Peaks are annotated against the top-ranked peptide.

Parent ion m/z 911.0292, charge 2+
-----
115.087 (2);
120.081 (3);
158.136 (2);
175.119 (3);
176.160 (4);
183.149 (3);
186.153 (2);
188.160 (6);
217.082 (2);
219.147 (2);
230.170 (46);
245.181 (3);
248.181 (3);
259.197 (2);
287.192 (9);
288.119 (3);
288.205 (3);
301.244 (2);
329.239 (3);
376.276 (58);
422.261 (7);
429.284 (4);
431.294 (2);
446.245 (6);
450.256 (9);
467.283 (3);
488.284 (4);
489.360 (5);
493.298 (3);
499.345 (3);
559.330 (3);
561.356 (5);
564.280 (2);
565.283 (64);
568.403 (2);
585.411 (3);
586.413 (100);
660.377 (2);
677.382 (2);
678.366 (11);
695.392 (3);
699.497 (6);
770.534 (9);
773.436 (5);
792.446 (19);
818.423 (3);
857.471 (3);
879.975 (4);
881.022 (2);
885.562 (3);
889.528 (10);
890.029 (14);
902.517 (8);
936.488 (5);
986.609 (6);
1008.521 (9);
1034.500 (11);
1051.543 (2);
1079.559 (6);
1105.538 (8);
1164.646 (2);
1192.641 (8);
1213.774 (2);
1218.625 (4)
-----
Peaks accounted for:
* 217.082 = TD internal
* 230.170 = whole tag
* 259.197 = a1
* 287.192 = b1
* 288.119 = TDA internal
* 376.276 = y1
* 422.261 = a2
* 450.256 = b2
* 489.360 = y2
* 565.283 = b3
* 568.403 = y3-18
* 586.413 = y3
* 678.366 = b4
* 699.497 = y4
* 770.534 = y5
* 818.423 = b5-17
* 885.562 = y6
* 902.517 = prec-17^2
* 986.609 = y7
* 1034.500 = b7-17
* 1105.538 = b8-17
* 1218.625 = b9-17
Proposed peptides:
#1 (+229.16)-GYDLR(+0.98)TDAIPIK(+229.16): fairly high
Theoretical neutral mass: 1820.0449 Da | Mass error: -0.6 ppm | Backbone bonds with an ion: 11 of 11 | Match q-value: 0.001 | Protein match: Nebulin (Neb, A0A571BF58) | Location: 2034-2045 | Order not shown by the fragments: none

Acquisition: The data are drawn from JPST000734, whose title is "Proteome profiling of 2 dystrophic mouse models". Taxonomy: Mus musculus. Sample conditions: strain: C57BL/6 background; material: tibialis anterior muscle; health: mixed: healthy and Duchenne muscular dystrophy models; multiplexed genotypes: wild type, mdx, mdx52 (3 mice each); fraction: IEF fraction 26. Proteolytic enzyme: trypsin. MS/MS on Q Exactive, fragmentation by HCD.